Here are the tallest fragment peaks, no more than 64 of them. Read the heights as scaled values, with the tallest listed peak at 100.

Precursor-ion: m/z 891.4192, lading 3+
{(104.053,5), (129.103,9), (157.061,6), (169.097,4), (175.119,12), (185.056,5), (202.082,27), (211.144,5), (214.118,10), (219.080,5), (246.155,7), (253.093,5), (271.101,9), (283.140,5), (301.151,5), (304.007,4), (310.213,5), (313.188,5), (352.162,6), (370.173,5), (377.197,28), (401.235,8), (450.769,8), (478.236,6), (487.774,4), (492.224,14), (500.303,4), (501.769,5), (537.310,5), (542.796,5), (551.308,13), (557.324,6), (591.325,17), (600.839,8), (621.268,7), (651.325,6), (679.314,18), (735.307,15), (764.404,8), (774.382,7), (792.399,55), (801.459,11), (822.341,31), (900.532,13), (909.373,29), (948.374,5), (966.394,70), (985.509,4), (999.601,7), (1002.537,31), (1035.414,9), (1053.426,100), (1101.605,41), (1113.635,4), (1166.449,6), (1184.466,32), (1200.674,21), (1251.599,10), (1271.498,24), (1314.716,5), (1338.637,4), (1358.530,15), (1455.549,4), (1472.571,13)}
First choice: SNPATAHLPIVVNSSMSGSSNEDMAR
Match confidence: confident
Could also be: nothing close
Modifications: none
Chemical formula: C108H178N34O41S2
Intensity explained: 85%
Bonds covered: 20 of 25
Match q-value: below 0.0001
Observed mass: 2671.236 Da
Order not shown by the fragments: S1-N2, P3-A4, T5-H7, P9-I10
Labelled peaks:
{(104.053,5) = Imm-M, (129.103,9) = n/a, (157.061,6) = n/a, (169.097,4) = PA internal, (175.119,12) = y1, (185.056,5) = b2-NH3, (202.082,27) = b2, (211.144,5) = LP internal, (214.118,10) = VN internal, (219.080,5) = SM internal, (246.155,7) = y2, (253.093,5) = n/a, (271.101,9) = n/a, (283.140,5) = NPA internal, (301.151,5) = VNS internal, (304.007,4) = n/a, (310.213,5) = PIV internal, (313.188,5) = VVN internal, (352.162,6) = b4-H2O, (370.173,5) = b4, (377.197,28) = y3, (401.235,8) = n/a, (450.769,8) = n/a, (478.236,6) = n/a, (487.774,4) = n/a, (492.224,14) = y4, (500.303,4) = n/a, (501.769,5) = b10 2+, (537.310,5) = n/a, (542.796,5) = b11-NH3 2+, (551.308,13) = b11 2+, (557.324,6) = n/a, (591.325,17) = PATAHL internal, (600.839,8) = b12 2+, (621.268,7) = y5, (651.325,6) = a7, (679.314,18) = b7, (735.307,15) = y6, (764.404,8) = a8, (774.382,7) = b8-H2O, (792.399,55) = b8, (801.459,11) = n/a, (822.341,31) = y7, (900.532,13) = n/a, (909.373,29) = y8, (948.374,5) = n/a, (966.394,70) = y9, (985.509,4) = b10-NH3, (999.601,7) = n/a, (1002.537,31) = b10, (1035.414,9) = y10-H2O, (1053.426,100) = y10, (1101.605,41) = b11, (1113.635,4) = n/a, (1166.449,6) = y11-H2O, (1184.466,32) = y11, (1200.674,21) = b12, (1251.599,10) = n/a, (1271.498,24) = y12, (1314.716,5) = b13, (1338.637,4) = n/a, (1358.530,15) = y13, (1455.549,4) = y14-NH3, (1472.571,13) = y14}

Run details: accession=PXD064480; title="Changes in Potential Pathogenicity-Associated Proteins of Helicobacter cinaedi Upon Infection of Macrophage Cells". Source organism: Helicobacter cinaedi CCUG 18818 = ATCC BAA-847. Proteins were cut into peptides with trypsin. Instrument of acquisition: Q Exactive HF.